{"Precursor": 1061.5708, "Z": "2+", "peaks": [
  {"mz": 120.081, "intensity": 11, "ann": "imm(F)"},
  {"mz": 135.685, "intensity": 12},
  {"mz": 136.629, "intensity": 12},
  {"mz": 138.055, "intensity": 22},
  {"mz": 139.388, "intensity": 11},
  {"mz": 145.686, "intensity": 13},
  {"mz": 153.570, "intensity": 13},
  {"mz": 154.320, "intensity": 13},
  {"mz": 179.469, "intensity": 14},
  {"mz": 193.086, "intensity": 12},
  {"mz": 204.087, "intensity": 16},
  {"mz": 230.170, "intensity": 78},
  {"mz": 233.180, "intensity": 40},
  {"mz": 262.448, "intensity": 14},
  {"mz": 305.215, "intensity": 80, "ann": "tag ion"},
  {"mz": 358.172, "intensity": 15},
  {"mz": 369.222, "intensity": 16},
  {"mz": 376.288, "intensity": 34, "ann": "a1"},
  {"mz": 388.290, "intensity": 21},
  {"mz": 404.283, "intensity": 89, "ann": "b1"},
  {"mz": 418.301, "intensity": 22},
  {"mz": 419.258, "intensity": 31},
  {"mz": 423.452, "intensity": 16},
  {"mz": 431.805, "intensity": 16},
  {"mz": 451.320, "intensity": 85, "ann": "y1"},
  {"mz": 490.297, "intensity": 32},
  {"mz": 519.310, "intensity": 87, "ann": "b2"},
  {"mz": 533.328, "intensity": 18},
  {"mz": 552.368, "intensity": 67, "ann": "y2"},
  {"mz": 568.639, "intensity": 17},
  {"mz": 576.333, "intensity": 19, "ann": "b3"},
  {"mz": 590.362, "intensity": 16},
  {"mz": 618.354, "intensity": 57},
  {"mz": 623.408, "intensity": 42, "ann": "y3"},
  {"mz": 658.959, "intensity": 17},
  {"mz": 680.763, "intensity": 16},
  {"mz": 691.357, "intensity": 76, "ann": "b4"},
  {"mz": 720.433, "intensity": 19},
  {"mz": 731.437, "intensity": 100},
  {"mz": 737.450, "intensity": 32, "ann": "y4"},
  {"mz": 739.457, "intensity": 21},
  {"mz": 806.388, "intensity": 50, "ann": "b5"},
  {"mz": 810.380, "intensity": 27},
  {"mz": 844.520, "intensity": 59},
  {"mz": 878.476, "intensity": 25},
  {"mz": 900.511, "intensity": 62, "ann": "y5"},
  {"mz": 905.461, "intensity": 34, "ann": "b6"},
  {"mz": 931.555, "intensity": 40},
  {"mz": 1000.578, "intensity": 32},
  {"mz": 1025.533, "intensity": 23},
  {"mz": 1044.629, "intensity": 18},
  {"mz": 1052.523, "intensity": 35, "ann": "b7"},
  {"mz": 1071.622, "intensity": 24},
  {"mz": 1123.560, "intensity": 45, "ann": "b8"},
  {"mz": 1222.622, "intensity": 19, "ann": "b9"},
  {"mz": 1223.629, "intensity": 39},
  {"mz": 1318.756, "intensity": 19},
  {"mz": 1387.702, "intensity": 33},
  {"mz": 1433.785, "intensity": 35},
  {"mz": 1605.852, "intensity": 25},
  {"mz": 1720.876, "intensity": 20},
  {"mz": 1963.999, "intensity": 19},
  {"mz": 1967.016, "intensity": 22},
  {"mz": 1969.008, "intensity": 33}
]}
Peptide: (+304.21)-VDGN(+0.98)DVFAVYNATK(+304.21) (high)
PTMs: a TMTpro tag on the N-terminus, deamidation on N4 and a TMTpro tag on K14
Molecular formula: C83[13C]14H150N18[15N]4O30
Precursor error: +1.5 ppm
Explained intensity: 42%
Cleavages seen: 13 of 13
Organism: Mus musculus
Observed mass: 2121.127 Da
Residues whose order the peaks leave open: none

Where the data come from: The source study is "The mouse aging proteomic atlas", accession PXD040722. The sample is from Mus musculus. Sample details: strain: C57BL/6J; genotype: wild type; mixed in run: ages 6, 15, 24 and 30 months. enzyme=trypsin. Acquired on Orbitrap Fusion Lumos.